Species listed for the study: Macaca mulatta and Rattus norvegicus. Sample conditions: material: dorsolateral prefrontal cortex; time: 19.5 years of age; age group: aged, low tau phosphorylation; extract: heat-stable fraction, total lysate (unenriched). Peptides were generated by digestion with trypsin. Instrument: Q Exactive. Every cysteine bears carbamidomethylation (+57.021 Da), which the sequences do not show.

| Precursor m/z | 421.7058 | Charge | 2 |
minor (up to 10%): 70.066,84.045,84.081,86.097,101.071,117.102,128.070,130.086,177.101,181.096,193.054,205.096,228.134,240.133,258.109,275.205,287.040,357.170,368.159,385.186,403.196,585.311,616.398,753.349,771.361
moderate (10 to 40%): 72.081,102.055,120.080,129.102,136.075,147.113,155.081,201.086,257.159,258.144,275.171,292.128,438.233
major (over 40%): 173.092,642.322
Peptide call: AEGFYQK
P(correct): 99%
Runners-up: n/a
Modified residues: none; Monoisotopic mass: 841.3970 Da; Error: +0.0 ppm; Backbone bonds with an ion: 6 of 6; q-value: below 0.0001; Neutral mass: 841.397 Da
Labelled peaks:
imm E-H2O	84.045
imm K-NH3	84.081
imm Q	101.071
imm E	102.055
imm F	120.080
y1-H2O	129.102
y1-NH3	130.086
imm Y	136.075
y1	147.113
a2	173.092
internal GF-CO	177.101
b2	201.086
internal GF	205.096
y2-H2O	257.159
b3	258.109
y2-NH3	258.144
y2	275.171
internal YQ	292.128
internal GFY	368.159
y3	438.233
y5	642.322
y6-H2O	753.349
y6	771.361